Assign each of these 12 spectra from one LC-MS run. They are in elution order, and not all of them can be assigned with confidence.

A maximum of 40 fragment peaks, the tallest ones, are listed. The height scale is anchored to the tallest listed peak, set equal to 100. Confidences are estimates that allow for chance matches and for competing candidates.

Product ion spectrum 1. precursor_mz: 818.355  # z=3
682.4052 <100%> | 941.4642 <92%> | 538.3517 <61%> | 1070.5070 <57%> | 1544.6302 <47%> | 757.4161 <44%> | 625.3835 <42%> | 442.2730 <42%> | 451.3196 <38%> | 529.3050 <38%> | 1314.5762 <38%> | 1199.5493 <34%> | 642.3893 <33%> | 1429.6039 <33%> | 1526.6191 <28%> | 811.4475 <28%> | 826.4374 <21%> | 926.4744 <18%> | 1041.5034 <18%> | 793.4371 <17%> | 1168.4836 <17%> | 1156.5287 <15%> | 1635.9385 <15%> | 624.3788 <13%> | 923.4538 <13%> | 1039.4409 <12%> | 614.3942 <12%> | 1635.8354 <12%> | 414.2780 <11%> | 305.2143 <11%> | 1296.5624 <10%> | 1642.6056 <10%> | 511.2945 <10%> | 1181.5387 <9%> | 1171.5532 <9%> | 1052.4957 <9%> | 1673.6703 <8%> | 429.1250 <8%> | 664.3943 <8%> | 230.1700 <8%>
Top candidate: [+304.2071]-HSLDS[+79.9663]DEEDDDEGSSK[+304.2071] (prob. 0.98)
Calculated monoisotopic mass: 2452.0412 Da | Bond coverage: 14 of 15 | Precursor neutral mass: 2452.043 Da | Order taken from the database: S5-D6
Assigned peaks:
682.4052 <100%> = y4 | 941.4642 <92%> = b6-H3PO4 | 538.3517 <61%> = y2 | 1070.5070 <57%> = b7-H3PO4 | 1544.6302 <47%> = b11-H3PO4 | 757.4161 <44%> = b4 | 625.3835 <42%> = y3 | 442.2730 <42%> = b1 | 451.3196 <38%> = y1 | 529.3050 <38%> = b2 | 1314.5762 <38%> = b9-H3PO4 | 1199.5493 <34%> = b8-H3PO4 | 642.3893 <33%> = b3 | 1429.6039 <33%> = b10-H3PO4 | 1526.6191 <28%> = n/a | 811.4475 <28%> = y5 | 826.4374 <21%> = b5-H3PO4 | 926.4744 <18%> = y6 | 1041.5034 <18%> = y7 | 793.4371 <17%> = y5-H2O | 1168.4836 <17%> = b7 | 1156.5287 <15%> = y8 | 1635.9385 <15%> = n/a | 624.3788 <13%> = b3-H2O | 923.4538 <13%> = n/a | 1039.4409 <12%> = b6 | 614.3942 <12%> = a3 | 1635.8354 <12%> = n/a | 414.2780 <11%> = a1 | 305.2143 <11%> = tag ion | 1296.5624 <10%> = n/a | 1642.6056 <10%> = b11 | 511.2945 <10%> = b2-H2O | 1181.5387 <9%> = n/a | 1171.5532 <9%> = n/a | 1052.4957 <9%> = n/a | 1673.6703 <8%> = b12-H3PO4 | 429.1250 <8%> = n/a | 664.3943 <8%> = y4-H2O | 230.1700 <8%> = n/a

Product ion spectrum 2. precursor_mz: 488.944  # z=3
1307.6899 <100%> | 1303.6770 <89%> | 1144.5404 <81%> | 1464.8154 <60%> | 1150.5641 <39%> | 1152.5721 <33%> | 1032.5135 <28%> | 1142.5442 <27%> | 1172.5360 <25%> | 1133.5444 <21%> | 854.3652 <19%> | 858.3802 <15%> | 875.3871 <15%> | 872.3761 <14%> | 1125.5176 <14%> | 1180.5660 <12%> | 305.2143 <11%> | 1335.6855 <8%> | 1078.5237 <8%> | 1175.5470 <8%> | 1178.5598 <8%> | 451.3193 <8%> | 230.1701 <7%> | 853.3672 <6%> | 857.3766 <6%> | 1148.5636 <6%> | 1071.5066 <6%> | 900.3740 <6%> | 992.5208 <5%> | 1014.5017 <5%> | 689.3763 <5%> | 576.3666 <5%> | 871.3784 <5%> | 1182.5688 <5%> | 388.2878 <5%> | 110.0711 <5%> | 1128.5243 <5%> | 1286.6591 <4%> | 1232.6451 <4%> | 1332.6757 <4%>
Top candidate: not identified
Precursor neutral mass: 1463.810 Da

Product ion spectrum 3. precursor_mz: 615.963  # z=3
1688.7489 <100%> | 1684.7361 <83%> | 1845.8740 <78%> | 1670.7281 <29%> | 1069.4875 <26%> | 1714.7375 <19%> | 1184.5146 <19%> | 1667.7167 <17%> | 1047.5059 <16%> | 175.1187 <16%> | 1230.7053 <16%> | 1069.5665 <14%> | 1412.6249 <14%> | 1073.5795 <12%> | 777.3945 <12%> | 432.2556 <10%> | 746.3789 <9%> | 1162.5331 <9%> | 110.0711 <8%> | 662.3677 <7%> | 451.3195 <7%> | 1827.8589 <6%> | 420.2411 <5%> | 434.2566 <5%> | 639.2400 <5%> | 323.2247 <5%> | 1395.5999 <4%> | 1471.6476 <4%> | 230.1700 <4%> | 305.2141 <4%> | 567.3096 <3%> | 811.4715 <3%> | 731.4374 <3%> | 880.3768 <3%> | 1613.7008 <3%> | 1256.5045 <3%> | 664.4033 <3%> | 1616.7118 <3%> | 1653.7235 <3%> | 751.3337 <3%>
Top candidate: [+304.2071]-ELDDATEANEGLSR with a sodium ion in place of a proton (+21.982 Da) (unlocalised) (prob. 0.90)
Precursor neutral mass: 1844.867 Da
Assigned peaks:
1688.7489 <100%> = n/a | 1684.7361 <83%> = n/a | 1845.8740 <78%> = precursor | 1670.7281 <29%> = n/a | 1069.4875 <26%> = y10 | 1714.7375 <19%> = n/a | 1184.5146 <19%> = y11 | 1667.7167 <17%> = n/a | 1047.5059 <16%> = n/a | 175.1187 <16%> = y1 | 1230.7053 <16%> = n/a | 1069.5665 <14%> = n/a | 1412.6249 <14%> = y13 | 1073.5795 <12%> = n/a | 777.3945 <12%> = b4 | 432.2556 <10%> = y4 | 746.3789 <9%> = y7 | 1162.5331 <9%> = n/a | 110.0711 <8%> = n/a | 662.3677 <7%> = b3 | 451.3195 <7%> = n/a | 1827.8589 <6%> = n/a | 420.2411 <5%> = n/a | 434.2566 <5%> = b1 | 639.2400 <5%> = n/a | 323.2247 <5%> = n/a | 1395.5999 <4%> = y13-NH3 | 1471.6476 <4%> = b11 | 230.1700 <4%> = n/a | 305.2141 <4%> = tag ion | 567.3096 <3%> = n/a | 811.4715 <3%> = n/a | 731.4374 <3%> = n/a | 880.3768 <3%> = y8-NH3 | 1613.7008 <3%> = n/a | 1256.5045 <3%> = n/a | 664.4033 <3%> = n/a | 1616.7118 <3%> = n/a | 1653.7235 <3%> = n/a | 751.3337 <3%> = n/a

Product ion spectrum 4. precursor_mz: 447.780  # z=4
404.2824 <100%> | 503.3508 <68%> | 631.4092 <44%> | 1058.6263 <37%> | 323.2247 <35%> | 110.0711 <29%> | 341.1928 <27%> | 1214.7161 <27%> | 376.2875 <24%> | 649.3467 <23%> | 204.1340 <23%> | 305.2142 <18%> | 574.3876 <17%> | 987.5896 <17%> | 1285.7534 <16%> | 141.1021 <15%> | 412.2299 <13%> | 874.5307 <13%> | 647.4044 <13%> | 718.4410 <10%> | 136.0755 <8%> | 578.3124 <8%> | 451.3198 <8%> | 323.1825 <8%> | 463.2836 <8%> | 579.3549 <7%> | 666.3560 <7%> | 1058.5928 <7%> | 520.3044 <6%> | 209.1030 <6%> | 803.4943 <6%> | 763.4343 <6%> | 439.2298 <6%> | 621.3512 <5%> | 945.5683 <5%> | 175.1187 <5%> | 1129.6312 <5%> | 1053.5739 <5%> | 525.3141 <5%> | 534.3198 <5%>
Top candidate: [+304.2071]-VVAGVASALAH[+57.0215]K[+304.2071] (prob. 0.65); something unlisted (prob. 0.35)
Precursor neutral mass: 1787.091 Da
Assigned peaks:
404.2824 <100%> = b1 | 503.3508 <68%> = b2 | 631.4092 <44%> = b4 | 1058.6263 <37%> = y7 | 323.2247 <35%> = n/a | 110.0711 <29%> = immonium H | 341.1928 <27%> = n/a | 1214.7161 <27%> = y9 | 376.2875 <24%> = a1 | 649.3467 <23%> = n/a | 204.1340 <23%> = n/a | 305.2142 <18%> = tag ion | 574.3876 <17%> = b3 | 987.5896 <17%> = y6 | 1285.7534 <16%> = y10 | 141.1021 <15%> = n/a | 412.2299 <13%> = n/a | 874.5307 <13%> = n/a | 647.4044 <13%> = n/a | 718.4410 <10%> = n/a | 136.0755 <8%> = n/a | 578.3124 <8%> = n/a | 451.3198 <8%> = y1 | 323.1825 <8%> = n/a | 463.2836 <8%> = n/a | 579.3549 <7%> = y8++ | 666.3560 <7%> = n/a | 1058.5928 <7%> = n/a | 520.3044 <6%> = n/a | 209.1030 <6%> = n/a | 803.4943 <6%> = n/a | 763.4343 <6%> = n/a | 439.2298 <6%> = n/a | 621.3512 <5%> = n/a | 945.5683 <5%> = n/a | 175.1187 <5%> = n/a | 1129.6312 <5%> = n/a | 1053.5739 <5%> = n/a | 525.3141 <5%> = n/a | 534.3198 <5%> = n/a

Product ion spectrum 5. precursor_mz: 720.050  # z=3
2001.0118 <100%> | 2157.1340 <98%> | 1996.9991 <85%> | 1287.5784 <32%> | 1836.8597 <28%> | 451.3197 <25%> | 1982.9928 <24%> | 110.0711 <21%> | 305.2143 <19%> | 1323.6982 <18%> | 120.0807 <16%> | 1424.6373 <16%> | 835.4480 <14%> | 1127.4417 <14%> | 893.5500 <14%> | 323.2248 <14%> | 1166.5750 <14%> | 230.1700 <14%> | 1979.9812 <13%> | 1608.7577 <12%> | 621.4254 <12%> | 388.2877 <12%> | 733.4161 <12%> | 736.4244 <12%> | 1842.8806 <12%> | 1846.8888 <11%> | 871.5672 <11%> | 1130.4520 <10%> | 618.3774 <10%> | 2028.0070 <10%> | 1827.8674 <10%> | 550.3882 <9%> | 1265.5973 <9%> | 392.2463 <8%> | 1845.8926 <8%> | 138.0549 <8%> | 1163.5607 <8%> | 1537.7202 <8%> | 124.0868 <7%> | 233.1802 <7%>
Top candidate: [+304.2071]-SLTNDWEDHLAVK[+304.2071] plus a sodium ion in place of a proton (+21.982 Da), site not determined (prob. 0.90)
Precursor neutral mass: 2157.128 Da
Assigned peaks:
2001.0118 <100%> = n/a | 2157.1340 <98%> = n/a | 1996.9991 <85%> = n/a | 1287.5784 <32%> = b8 | 1836.8597 <28%> = n/a | 451.3197 <25%> = y1 | 1982.9928 <24%> = n/a | 110.0711 <21%> = immonium H | 305.2143 <19%> = tag ion | 1323.6982 <18%> = y8 | 120.0807 <16%> = n/a | 1424.6373 <16%> = b9 | 835.4480 <14%> = b5 | 1127.4417 <14%> = n/a | 893.5500 <14%> = n/a | 323.2248 <14%> = n/a | 1166.5750 <14%> = n/a | 230.1700 <14%> = n/a | 1979.9812 <13%> = n/a | 1608.7577 <12%> = b11 | 621.4254 <12%> = y3 | 388.2877 <12%> = n/a | 733.4161 <12%> = n/a | 736.4244 <12%> = n/a | 1842.8806 <12%> = n/a | 1846.8888 <11%> = n/a | 871.5672 <11%> = y5 | 1130.4520 <10%> = n/a | 618.3774 <10%> = n/a | 2028.0070 <10%> = n/a | 1827.8674 <10%> = n/a | 550.3882 <9%> = y2 | 1265.5973 <9%> = n/a | 392.2463 <8%> = b1 | 1845.8926 <8%> = n/a | 138.0549 <8%> = n/a | 1163.5607 <8%> = n/a | 1537.7202 <8%> = b10 | 124.0868 <7%> = n/a | 233.1802 <7%> = n/a

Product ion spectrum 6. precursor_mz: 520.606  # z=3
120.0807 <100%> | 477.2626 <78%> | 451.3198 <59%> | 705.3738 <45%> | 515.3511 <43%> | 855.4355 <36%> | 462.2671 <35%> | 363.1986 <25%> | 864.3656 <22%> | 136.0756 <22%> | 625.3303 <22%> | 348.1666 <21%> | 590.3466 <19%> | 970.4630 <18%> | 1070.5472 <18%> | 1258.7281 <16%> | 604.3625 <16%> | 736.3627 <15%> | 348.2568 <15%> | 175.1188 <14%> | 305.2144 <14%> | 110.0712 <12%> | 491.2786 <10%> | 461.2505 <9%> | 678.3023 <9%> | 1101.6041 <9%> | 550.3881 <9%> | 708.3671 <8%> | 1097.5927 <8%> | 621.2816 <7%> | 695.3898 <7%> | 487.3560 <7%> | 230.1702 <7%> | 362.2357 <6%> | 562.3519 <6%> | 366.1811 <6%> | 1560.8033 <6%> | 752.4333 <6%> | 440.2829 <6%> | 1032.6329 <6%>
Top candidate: [+304.2071]-GDLDFT[-18.0106]YVTSR (prob. 0.90)
Calculated monoisotopic mass: 1558.7952 Da | Bond coverage: 9 of 10 | Protein match: Auxilin (Dnajc6, A0A8I6AMT9) | Precursor neutral mass: 1558.796 Da | Order taken from the database: T9-S10
Assigned peaks:
120.0807 <100%> = immonium F | 477.2626 <78%> = b2 | 451.3198 <59%> = n/a | 705.3738 <45%> = b4 | 515.3511 <43%> = n/a | 855.4355 <36%> = y7 | 462.2671 <35%> = y4 | 363.1986 <25%> = y3 | 864.3656 <22%> = n/a | 136.0756 <22%> = immonium Y | 625.3303 <22%> = y5 | 348.1666 <21%> = n/a | 590.3466 <19%> = b3 | 970.4630 <18%> = y8 | 1070.5472 <18%> = n/a | 1258.7281 <16%> = n/a | 604.3625 <16%> = n/a | 736.3627 <15%> = n/a | 348.2568 <15%> = n/a | 175.1188 <14%> = y1 | 305.2144 <14%> = tag ion | 110.0712 <12%> = n/a | 491.2786 <10%> = n/a | 461.2505 <9%> = n/a | 678.3023 <9%> = n/a | 1101.6041 <9%> = n/a | 550.3881 <9%> = n/a | 708.3671 <8%> = y6 | 1097.5927 <8%> = n/a | 621.2816 <7%> = n/a | 695.3898 <7%> = n/a | 487.3560 <7%> = n/a | 230.1702 <7%> = n/a | 362.2357 <6%> = b1 | 562.3519 <6%> = a3 | 366.1811 <6%> = n/a | 1560.8033 <6%> = n/a | 752.4333 <6%> = n/a | 440.2829 <6%> = n/a | 1032.6329 <6%> = n/a

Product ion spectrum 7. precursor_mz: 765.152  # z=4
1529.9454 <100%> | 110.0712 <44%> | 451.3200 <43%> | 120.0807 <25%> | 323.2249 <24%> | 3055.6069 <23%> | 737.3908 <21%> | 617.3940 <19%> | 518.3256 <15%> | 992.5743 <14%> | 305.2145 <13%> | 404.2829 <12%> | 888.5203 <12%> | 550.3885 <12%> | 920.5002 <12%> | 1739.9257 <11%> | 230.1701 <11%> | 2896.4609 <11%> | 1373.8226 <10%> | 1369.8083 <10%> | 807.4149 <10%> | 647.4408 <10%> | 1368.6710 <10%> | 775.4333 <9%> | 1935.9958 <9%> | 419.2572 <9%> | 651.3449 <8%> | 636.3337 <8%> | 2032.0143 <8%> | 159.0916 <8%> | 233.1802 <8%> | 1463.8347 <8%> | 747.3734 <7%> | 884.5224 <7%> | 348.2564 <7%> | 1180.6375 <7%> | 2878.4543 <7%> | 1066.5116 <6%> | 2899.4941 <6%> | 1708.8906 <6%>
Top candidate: [+304.2071]-PIMELHPEDTLQIDSHMLDSK[+304.2071] (prob. 0.80); something unlisted (prob. 0.20)
Precursor neutral mass: 3056.579 Da
Assigned peaks:
1529.9454 <100%> = n/a | 110.0712 <44%> = immonium H | 451.3200 <43%> = y1 | 120.0807 <25%> = n/a | 323.2249 <24%> = n/a | 3055.6069 <23%> = n/a | 737.3908 <21%> = n/a | 617.3940 <19%> = n/a | 518.3256 <15%> = n/a | 992.5743 <14%> = n/a | 305.2145 <13%> = tag ion | 404.2829 <12%> = n/a | 888.5203 <12%> = b5 | 550.3885 <12%> = n/a | 920.5002 <12%> = n/a | 1739.9257 <11%> = n/a | 230.1701 <11%> = n/a | 2896.4609 <11%> = n/a | 1373.8226 <10%> = n/a | 1369.8083 <10%> = n/a | 807.4149 <10%> = n/a | 647.4408 <10%> = n/a | 1368.6710 <10%> = n/a | 775.4333 <9%> = b4 | 1935.9958 <9%> = n/a | 419.2572 <9%> = n/a | 651.3449 <8%> = n/a | 636.3337 <8%> = n/a | 2032.0143 <8%> = n/a | 159.0916 <8%> = n/a | 233.1802 <8%> = n/a | 1463.8347 <8%> = n/a | 747.3734 <7%> = n/a | 884.5224 <7%> = n/a | 348.2564 <7%> = n/a | 1180.6375 <7%> = n/a | 2878.4543 <7%> = n/a | 1066.5116 <6%> = n/a | 2899.4941 <6%> = n/a | 1708.8906 <6%> = b12

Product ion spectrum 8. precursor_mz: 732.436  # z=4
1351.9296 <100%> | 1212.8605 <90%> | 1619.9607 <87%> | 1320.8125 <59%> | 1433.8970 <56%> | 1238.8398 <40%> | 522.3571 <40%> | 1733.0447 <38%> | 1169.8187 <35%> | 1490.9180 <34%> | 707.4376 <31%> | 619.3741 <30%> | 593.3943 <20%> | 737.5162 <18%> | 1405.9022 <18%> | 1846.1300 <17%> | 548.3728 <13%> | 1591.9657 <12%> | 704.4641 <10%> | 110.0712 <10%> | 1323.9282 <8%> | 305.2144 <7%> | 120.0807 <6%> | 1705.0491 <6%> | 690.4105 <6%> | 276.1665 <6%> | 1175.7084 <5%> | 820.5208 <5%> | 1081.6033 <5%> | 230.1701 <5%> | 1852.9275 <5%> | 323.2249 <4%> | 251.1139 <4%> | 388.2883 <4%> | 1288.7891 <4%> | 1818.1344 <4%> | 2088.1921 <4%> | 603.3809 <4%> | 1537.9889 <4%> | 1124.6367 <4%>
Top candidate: [+304.2071]-K[+304.2071]K[+304.2071]C[+47.9847]LGELIC[+57.0215]TLNAAK[+304.2071] (prob. 0.90)
Calculated monoisotopic mass: 2925.7138 Da | Bond coverage: 12 of 14 | Precursor neutral mass: 2925.715 Da | Order taken from the database: C9-T10, A14-K15
Assigned peaks:
1351.9296 <100%> = n/a | 1212.8605 <90%> = n/a | 1619.9607 <87%> = b6 | 1320.8125 <59%> = b3 | 1433.8970 <56%> = b4 | 1238.8398 <40%> = n/a | 522.3571 <40%> = y2 | 1733.0447 <38%> = b7 | 1169.8187 <35%> = b2 | 1490.9180 <34%> = b5 | 707.4376 <31%> = y4 | 619.3741 <30%> = n/a | 593.3943 <20%> = y3 | 737.5162 <18%> = b1 | 1405.9022 <18%> = a4 | 1846.1300 <17%> = b8 | 548.3728 <13%> = n/a | 1591.9657 <12%> = a6 | 704.4641 <10%> = n/a | 110.0712 <10%> = n/a | 1323.9282 <8%> = n/a | 305.2144 <7%> = tag ion | 120.0807 <6%> = n/a | 1705.0491 <6%> = a7 | 690.4105 <6%> = y4-NH3 | 276.1665 <6%> = n/a | 1175.7084 <5%> = n/a | 820.5208 <5%> = y5 | 1081.6033 <5%> = y7 | 230.1701 <5%> = n/a | 1852.9275 <5%> = n/a | 323.2249 <4%> = n/a | 251.1139 <4%> = n/a | 388.2883 <4%> = n/a | 1288.7891 <4%> = n/a | 1818.1344 <4%> = a8 | 2088.1921 <4%> = n/a | 603.3809 <4%> = n/a | 1537.9889 <4%> = n/a | 1124.6367 <4%> = n/a

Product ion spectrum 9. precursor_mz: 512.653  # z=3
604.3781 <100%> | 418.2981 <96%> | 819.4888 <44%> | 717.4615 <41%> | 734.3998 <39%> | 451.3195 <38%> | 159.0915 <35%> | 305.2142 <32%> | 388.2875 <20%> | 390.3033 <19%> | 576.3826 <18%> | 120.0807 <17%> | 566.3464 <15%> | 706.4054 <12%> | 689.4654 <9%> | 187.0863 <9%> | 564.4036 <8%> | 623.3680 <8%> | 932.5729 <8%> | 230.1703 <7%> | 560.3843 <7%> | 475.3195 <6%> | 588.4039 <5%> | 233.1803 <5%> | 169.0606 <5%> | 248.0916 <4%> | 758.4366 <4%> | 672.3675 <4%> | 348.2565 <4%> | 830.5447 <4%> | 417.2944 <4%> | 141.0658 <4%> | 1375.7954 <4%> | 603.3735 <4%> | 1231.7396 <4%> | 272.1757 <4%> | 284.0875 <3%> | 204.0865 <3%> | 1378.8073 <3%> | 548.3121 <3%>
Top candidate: [+304.2071]-IWILT[-18.0106]GDK[+304.2071] (prob. 0.90)
Calculated monoisotopic mass: 1534.9368 Da | Bond coverage: 7 of 7 | Precursor neutral mass: 1534.937 Da | Order taken from the database: none
Assigned peaks:
604.3781 <100%> = b2 | 418.2981 <96%> = b1 | 819.4888 <44%> = y5 | 717.4615 <41%> = b3 | 734.3998 <39%> = n/a | 451.3195 <38%> = y1 | 159.0915 <35%> = immonium W | 305.2142 <32%> = tag ion | 388.2875 <20%> = n/a | 390.3033 <19%> = a1 | 576.3826 <18%> = a2 | 120.0807 <17%> = n/a | 566.3464 <15%> = y2 | 706.4054 <12%> = y4 | 689.4654 <9%> = a3 | 187.0863 <9%> = n/a | 564.4036 <8%> = n/a | 623.3680 <8%> = y3 | 932.5729 <8%> = y6 | 230.1703 <7%> = n/a | 560.3843 <7%> = n/a | 475.3195 <6%> = n/a | 588.4039 <5%> = n/a | 233.1803 <5%> = n/a | 169.0606 <5%> = n/a | 248.0916 <4%> = n/a | 758.4366 <4%> = n/a | 672.3675 <4%> = n/a | 348.2565 <4%> = n/a | 830.5447 <4%> = b4 | 417.2944 <4%> = n/a | 141.0658 <4%> = T[-18.0106]G internal | 1375.7954 <4%> = n/a | 603.3735 <4%> = n/a | 1231.7396 <4%> = n/a | 272.1757 <4%> = n/a | 284.0875 <3%> = n/a | 204.0865 <3%> = n/a | 1378.8073 <3%> = n/a | 548.3121 <3%> = n/a

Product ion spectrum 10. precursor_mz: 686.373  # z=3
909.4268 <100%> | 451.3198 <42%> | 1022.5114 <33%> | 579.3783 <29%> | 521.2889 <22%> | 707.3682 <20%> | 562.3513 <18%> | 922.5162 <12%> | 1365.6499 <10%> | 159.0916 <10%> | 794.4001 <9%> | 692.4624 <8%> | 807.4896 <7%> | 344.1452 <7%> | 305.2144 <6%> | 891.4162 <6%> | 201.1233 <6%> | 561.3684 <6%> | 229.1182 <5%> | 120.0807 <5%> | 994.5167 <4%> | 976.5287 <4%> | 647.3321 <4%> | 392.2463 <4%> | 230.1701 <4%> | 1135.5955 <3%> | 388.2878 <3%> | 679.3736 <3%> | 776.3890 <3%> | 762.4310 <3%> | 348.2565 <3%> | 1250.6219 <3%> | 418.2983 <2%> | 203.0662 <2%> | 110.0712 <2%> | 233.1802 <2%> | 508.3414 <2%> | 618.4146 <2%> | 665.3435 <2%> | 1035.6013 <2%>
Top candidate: [+304.2071]-SEWSDLLN[+0.9840]DLQK[+304.2071] (prob. 0.99)
Calculated monoisotopic mass: 2056.0974 Da | Bond coverage: 11 of 11 | Protein match: ATP-dependent 6-phosphofructokinase, muscle type (Pfkm, P47858) | Precursor neutral mass: 2056.097 Da | Order taken from the database: none
Assigned peaks:
909.4268 <100%> = b5 | 451.3198 <42%> = y1 | 1022.5114 <33%> = b6 | 579.3783 <29%> = y2 | 521.2889 <22%> = b2 | 707.3682 <20%> = b3 | 562.3513 <18%> = y2-NH3 | 922.5162 <12%> = y5 | 1365.6499 <10%> = b9 | 159.0916 <10%> = immonium W | 794.4001 <9%> = b4 | 692.4624 <8%> = y3 | 807.4896 <7%> = y4 | 344.1452 <7%> = LN[+0.9840]D internal | 305.2144 <6%> = tag ion | 891.4162 <6%> = b5-H2O | 201.1233 <6%> = DL-CO internal | 561.3684 <6%> = y2-H2O | 229.1182 <5%> = DL internal | 120.0807 <5%> = n/a | 994.5167 <4%> = a6 | 976.5287 <4%> = n/a | 647.3321 <4%> = n/a | 392.2463 <4%> = b1 | 230.1701 <4%> = n/a | 1135.5955 <3%> = b7 | 388.2878 <3%> = n/a | 679.3736 <3%> = a3 | 776.3890 <3%> = b4-H2O | 762.4310 <3%> = n/a | 348.2565 <3%> = n/a | 1250.6219 <3%> = b8 | 418.2983 <2%> = n/a | 203.0662 <2%> = SD internal | 110.0712 <2%> = n/a | 233.1802 <2%> = n/a | 508.3414 <2%> = n/a | 618.4146 <2%> = n/a | 665.3435 <2%> = n/a | 1035.6013 <2%> = y6

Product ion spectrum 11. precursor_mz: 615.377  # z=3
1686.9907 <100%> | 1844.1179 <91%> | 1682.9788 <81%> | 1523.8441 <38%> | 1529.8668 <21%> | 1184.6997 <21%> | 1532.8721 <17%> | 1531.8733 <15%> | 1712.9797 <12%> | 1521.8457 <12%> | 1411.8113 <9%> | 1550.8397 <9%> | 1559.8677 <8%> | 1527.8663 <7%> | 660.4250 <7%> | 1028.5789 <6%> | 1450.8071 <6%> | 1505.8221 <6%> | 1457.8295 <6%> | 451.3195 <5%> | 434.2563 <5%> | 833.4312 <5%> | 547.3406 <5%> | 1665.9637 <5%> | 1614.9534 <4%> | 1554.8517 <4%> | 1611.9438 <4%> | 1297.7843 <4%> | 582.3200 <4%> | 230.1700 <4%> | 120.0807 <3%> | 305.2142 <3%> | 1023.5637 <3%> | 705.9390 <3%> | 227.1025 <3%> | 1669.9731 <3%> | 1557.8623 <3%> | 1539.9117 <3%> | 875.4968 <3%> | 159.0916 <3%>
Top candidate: unknown
Precursor neutral mass: 1843.109 Da

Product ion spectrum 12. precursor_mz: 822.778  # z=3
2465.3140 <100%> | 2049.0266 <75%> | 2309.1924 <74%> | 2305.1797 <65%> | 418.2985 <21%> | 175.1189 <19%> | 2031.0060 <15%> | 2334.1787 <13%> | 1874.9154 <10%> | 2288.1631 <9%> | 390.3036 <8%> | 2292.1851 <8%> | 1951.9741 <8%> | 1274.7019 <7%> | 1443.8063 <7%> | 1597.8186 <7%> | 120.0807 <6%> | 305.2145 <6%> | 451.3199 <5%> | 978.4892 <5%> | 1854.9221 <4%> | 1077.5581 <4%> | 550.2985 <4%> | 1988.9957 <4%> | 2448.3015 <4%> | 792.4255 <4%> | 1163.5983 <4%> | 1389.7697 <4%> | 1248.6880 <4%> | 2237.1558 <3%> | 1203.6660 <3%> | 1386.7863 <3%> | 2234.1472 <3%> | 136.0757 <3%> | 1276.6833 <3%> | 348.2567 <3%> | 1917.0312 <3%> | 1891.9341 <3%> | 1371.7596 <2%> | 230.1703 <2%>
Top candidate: [+304.2071]-IPPGAEASNILVGELEFLDR + a sodium ion in place of a proton (+21.982 Da) (site open) (prob. 0.90)
Protein match: Sodium-driven chloride bicarbonate exchanger (Slc4a10, Q80ZA5) | Precursor neutral mass: 2465.312 Da
Assigned peaks:
2465.3140 <100%> = n/a | 2049.0266 <75%> = y19 | 2309.1924 <74%> = n/a | 2305.1797 <65%> = n/a | 418.2985 <21%> = b1 | 175.1189 <19%> = y1 | 2031.0060 <15%> = y19-H2O | 2334.1787 <13%> = n/a | 1874.9154 <10%> = n/a | 2288.1631 <9%> = n/a | 390.3036 <8%> = a1 | 2292.1851 <8%> = n/a | 1951.9741 <8%> = y18 | 1274.7019 <7%> = n/a | 1443.8063 <7%> = n/a | 1597.8186 <7%> = n/a | 120.0807 <6%> = immonium F | 305.2145 <6%> = tag ion | 451.3199 <5%> = n/a | 978.4892 <5%> = y8 | 1854.9221 <4%> = y17 | 1077.5581 <4%> = y9 | 550.2985 <4%> = y4 | 1988.9957 <4%> = n/a | 2448.3015 <4%> = n/a | 792.4255 <4%> = y6 | 1163.5983 <4%> = b9 | 1389.7697 <4%> = b11 | 1248.6880 <4%> = a10 | 2237.1558 <3%> = n/a | 1203.6660 <3%> = n/a | 1386.7863 <3%> = n/a | 2234.1472 <3%> = n/a | 136.0757 <3%> = n/a | 1276.6833 <3%> = b10 | 348.2567 <3%> = n/a | 1917.0312 <3%> = b16 | 1891.9341 <3%> = n/a | 1371.7596 <2%> = b11-H2O | 230.1703 <2%> = n/a

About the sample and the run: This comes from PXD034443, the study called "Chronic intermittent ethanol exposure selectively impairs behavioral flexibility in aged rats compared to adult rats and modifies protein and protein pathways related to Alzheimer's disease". Sample species: Rattus norvegicus. Sample conditions: material: hippocampus; time: aged (70 weeks old at start); tmt mix: ethanol gavage and water gavage rats; fraction: 23. Cleavage enzyme: trypsin. Measured on Q Exactive HF.